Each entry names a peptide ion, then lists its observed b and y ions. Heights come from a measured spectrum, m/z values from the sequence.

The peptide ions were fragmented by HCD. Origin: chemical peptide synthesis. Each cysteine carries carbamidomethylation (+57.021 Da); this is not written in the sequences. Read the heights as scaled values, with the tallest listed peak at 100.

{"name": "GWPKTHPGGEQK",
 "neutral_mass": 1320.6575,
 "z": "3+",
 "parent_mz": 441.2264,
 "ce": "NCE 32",
 "peakList": [[147.113,14,"y1"],[244.108,54,"b2"],[275.171,11,"y2"],[308.158,54,"y6++"],[376.688,5,"y7++"],[402.711,8,"b7++"],[427.212,10,"y8++"],[461.235,9,"y4"],[491.259,20,"y9++"],[518.257,29,"y5"],[539.786,88,"y10++"],[615.310,100,"y6"],[707.362,6,"b6"],[752.369,14,"y7"],[804.415,15,"b7"],[853.416,32,"y8"],[981.511,6,"y9"]]}

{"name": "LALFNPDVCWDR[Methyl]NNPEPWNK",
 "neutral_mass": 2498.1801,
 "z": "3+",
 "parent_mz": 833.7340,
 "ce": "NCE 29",
 "peakList": [[185.128,27,"b2"],[261.156,10,"y2"],[298.213,22,"b3"],[445.281,3,"b4"],[544.288,21,"y4"],[559.324,2,"b5"],[770.383,4,"y6"],[815.365,4,"y12++"],[864.899,17,"y13++"],[865.409,7,"b14++"],[922.413,4,"y14++"],[970.939,100,"y15++"],[1027.960,54,"y16++"],[1101.495,54,"y17++"],[1158.037,24,"y18++"],[1193.555,10,"y19++"]]}

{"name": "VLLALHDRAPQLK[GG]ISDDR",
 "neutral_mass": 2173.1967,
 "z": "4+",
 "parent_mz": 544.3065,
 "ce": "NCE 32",
 "peakList": [[175.119,21,"y1"],[213.160,44,"b2"],[290.146,67,"y2"],[326.244,5,"b3"],[397.281,2,"b4"],[405.173,11,"y3"],[424.217,5,"y6++"],[480.759,4,"y7++"],[492.205,53,"y4"],[555.620,43,"y13+++"],[593.315,39,"y9++"],[605.289,67,"y5"],[607.854,12,"b11++"],[616.994,46,"y15+++"],[628.833,3,"y10++"],[654.689,100,"y16+++"],[664.396,10,"b12++"],[692.383,46,"y17+++"],[706.884,12,"y11++"],[764.397,37,"y12++"],[785.465,4,"b13++"],[832.927,69,"y13++"],[847.427,20,"y6"],[889.469,26,"y14++"],[924.987,27,"y15++"],[960.511,8,"y7"],[981.529,4,"y16++"],[1185.622,3,"y9"]]}

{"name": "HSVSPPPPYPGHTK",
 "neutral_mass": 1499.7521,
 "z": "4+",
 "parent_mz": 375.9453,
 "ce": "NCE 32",
 "peakList": [[147.113,20,"y1"],[225.098,36,"b2"],[248.160,10,"y2"],[254.629,11,"b5++"],[303.156,4,"b6++"],[324.167,17,"b3"],[351.682,5,"y6++"],[385.219,3,"y3"],[400.208,7,"y7++"],[411.199,100,"b4"],[442.241,5,"y4"],[448.735,24,"y8++"],[508.251,16,"b5"],[539.294,50,"y5"],[702.357,10,"y6"],[799.410,18,"y7"],[896.462,3,"y8"]]}

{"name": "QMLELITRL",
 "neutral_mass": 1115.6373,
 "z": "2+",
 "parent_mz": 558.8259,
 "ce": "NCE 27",
 "peakList": [[132.102,3,"y1"],[260.106,28,"b2"],[288.203,9,"y2"],[373.190,16,"b3"],[389.251,55,"y3"],[429.276,5,"y7++"],[493.279,18,"b8++"],[502.335,78,"y4"],[615.419,95,"y5"],[744.461,88,"y6"],[857.545,100,"y7"],[988.586,16,"y8"]]}

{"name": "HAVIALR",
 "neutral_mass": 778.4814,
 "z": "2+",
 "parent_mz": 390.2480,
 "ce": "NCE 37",
 "peakList": [[175.119,82,"y1"],[209.103,100,"b2"],[288.203,8,"y2"],[308.172,13,"b3"],[359.240,15,"y3"],[421.256,5,"b4"],[472.324,27,"y4"],[492.293,4,"b5"],[571.393,58,"y5"],[642.430,80,"y6"]]}

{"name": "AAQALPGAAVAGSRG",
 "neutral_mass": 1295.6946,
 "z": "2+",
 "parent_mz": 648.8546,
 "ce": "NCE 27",
 "peakList": [[143.081,2,"b2"],[271.140,17,"b3"],[342.177,36,"b4"],[376.194,2,"y4"],[421.728,5,"y10++"],[447.231,2,"y5"],[455.261,21,"b5"],[478.270,2,"y11++"],[546.299,1,"y6"],[617.337,2,"y7"],[745.395,2,"y9"],[842.448,100,"y10"],[955.532,6,"y11"],[1026.569,5,"y12"]]}

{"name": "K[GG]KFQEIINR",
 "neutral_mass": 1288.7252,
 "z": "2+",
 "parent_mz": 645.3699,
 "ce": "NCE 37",
 "peakList": [[175.119,31,"y1"],[289.162,6,"y2"],[371.240,15,"b2"],[402.246,13,"y3"],[515.330,19,"y4"],[644.373,19,"y5"],[772.431,28,"y6"],[919.500,100,"y7"],[1047.595,20,"y8"]]}

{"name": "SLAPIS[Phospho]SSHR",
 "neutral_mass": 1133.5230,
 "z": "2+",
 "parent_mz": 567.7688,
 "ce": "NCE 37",
 "peakList": [[175.119,33,"y1"],[201.123,100,"b2"],[272.160,11,"b3"],[399.210,9,"y3"],[432.192,44,"y7++"],[467.711,8,"y8++"],[486.242,20,"y4"],[653.240,19,"y5"],[863.377,9,"y7"],[934.414,2,"y8"]]}

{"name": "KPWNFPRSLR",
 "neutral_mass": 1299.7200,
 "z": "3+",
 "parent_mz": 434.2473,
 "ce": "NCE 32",
 "peakList": [[175.119,8,"y1"],[226.155,1,"b2"],[375.235,2,"y3"],[388.232,1,"y6++"],[445.254,7,"y7++"],[538.293,27,"y8++"],[586.820,100,"y9++"],[628.389,1,"y5"],[889.500,1,"y7"]]}

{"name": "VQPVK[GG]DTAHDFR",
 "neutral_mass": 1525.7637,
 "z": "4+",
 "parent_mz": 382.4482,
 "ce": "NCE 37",
 "peakList": [[175.119,14,"y1"],[228.134,12,"b2"],[287.640,24,"y4++"],[322.187,100,"y2"],[323.159,3,"y5++"],[373.683,4,"y6++"],[431.196,5,"y7++"],[437.214,28,"y3"],[552.265,2,"y8++"],[574.273,22,"y4"],[645.310,13,"y5"],[746.358,18,"y6"],[861.385,21,"y7"],[1103.523,1,"y8"]]}

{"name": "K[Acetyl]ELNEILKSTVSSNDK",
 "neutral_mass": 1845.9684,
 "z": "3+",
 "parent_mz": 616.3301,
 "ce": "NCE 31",
 "peakList": [[147.113,11,"y1"],[262.140,8,"y2"],[300.155,37,"b2"],[376.183,5,"y3"],[413.239,15,"b3"],[463.215,7,"y4"],[483.249,19,"y9++"],[527.282,3,"b4"],[539.791,6,"y10++"],[549.314,2,"b9++"],[550.247,29,"y5"],[596.333,8,"y11++"],[649.315,22,"y6"],[656.325,30,"b5"],[660.854,10,"y12++"],[717.875,32,"y13++"],[750.363,24,"y7"],[769.409,11,"b6"],[774.417,100,"y14++"],[837.395,74,"y8"],[838.939,54,"y15++"],[882.493,7,"b7"],[965.490,31,"y9"],[1078.574,25,"y10"],[1191.658,7,"y11"]]}

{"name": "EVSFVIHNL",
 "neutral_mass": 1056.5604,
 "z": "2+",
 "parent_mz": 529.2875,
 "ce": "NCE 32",
 "peakList": [[132.102,3,"y1"],[229.118,24,"b2"],[246.145,9,"y2"],[298.182,3,"y5++"],[316.150,4,"b3"],[371.716,3,"y6++"],[383.204,100,"y3"],[496.288,46,"y4"],[595.356,50,"y5"],[742.425,15,"y6"],[812.430,7,"b7"],[829.457,39,"y7"]]}